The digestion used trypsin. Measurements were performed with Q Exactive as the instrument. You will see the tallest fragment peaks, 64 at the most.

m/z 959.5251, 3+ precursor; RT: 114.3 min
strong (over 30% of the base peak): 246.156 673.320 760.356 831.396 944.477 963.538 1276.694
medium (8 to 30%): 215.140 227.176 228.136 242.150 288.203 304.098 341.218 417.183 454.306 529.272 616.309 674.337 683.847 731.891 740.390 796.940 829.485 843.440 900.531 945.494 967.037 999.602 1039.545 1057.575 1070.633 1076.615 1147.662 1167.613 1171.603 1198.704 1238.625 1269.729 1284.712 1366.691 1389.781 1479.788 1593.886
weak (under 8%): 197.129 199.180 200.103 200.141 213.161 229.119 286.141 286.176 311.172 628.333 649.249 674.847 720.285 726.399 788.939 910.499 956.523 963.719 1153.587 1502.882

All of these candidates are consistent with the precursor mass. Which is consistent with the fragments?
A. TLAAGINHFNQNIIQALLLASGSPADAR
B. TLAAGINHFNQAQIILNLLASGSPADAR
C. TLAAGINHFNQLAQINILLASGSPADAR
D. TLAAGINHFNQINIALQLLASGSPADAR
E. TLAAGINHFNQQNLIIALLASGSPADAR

Option: B; peptide: TLAAGINHFNQAQIILNLLASGSPADAR. Matched b and y ions per candidate: 14 for A, 22 for B, 18 for C, 14 for D and 14 for E.

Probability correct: 90%
Peak assignments: y2 +AR = 246.156, y5 +PAD = 529.272, y6 +S = 616.309, y7 +G = 673.320, y8 +S = 760.356, y9 +A = 831.396, y10 +L = 944.477, y11 +L = 1057.575, y12 +N = 1171.603, y13 +L = 1284.712, b2 +TL = 215.140, b3 +A = 286.176, b10 = 1039.545, b11 +Q = 1167.613, b12 +A = 1238.625, b13 +Q = 1366.691, b13²⁺ = 683.847, b14 +I = 1479.788, b14²⁺ = 740.390, b15²⁺ +I = 796.940, b17²⁺ +LN = 910.499, b18²⁺ +L = 967.037, y12-H2O = 1153.587, b2-H2O = 197.129, b13-H2O²⁺ = 674.847, int II-CO = 199.180, int QA = 200.103, int IN-CO = 200.141, int II = 227.176, int IN = 228.136, int QI = 242.150, int ILN = 341.218, int IILN = 454.306